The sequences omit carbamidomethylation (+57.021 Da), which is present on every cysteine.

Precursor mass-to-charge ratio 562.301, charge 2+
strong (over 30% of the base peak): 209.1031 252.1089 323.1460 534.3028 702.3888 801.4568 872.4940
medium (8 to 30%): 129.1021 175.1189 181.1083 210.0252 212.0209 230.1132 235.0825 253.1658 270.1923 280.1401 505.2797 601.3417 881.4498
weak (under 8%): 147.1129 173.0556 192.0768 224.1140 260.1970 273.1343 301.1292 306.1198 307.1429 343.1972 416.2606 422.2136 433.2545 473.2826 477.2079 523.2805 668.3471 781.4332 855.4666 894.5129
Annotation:
175.12 → y1 +R
473.28 → y4 +LAN
601.34 → y5 +Q
702.39 → y6 +T
801.46 → y7 +V
872.49 → y8 +A
505.28 → y9 2+ +H
252.11 → b2 +[Carbamyl]-AH
323.15 → b3 +A
422.21 → b4 +V
855.47 → y8-NH3
224.11 → a2
181.11 → int HA-CO
209.10 → int HA
230.11 → int TQ
343.20 → int TQL
Suggested sequence: [Carbamyl]-AHAVTQLANR
Probability correct: 99%
Chemical formula: C46H78N18O15
Monoisotopic mass: 1122.5894 Da
Matched intensity: 65%
Backbone bonds with an ion: 7 of 9
Measured neutral mass: 1122.587 Da

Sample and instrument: The material is from Homo sapiens. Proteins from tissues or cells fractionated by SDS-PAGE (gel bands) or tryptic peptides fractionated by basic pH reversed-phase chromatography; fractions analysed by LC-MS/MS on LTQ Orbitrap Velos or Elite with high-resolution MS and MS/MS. Sample conditions: clinical group: histologically normal; time: adult; material: CD4+ T cells; extract: basic reversed-phase peptide fractionation; method: basic reversed-phase fractionation, LTQ Orbitrap Elite; fraction: 03. Fragmentation: HCD.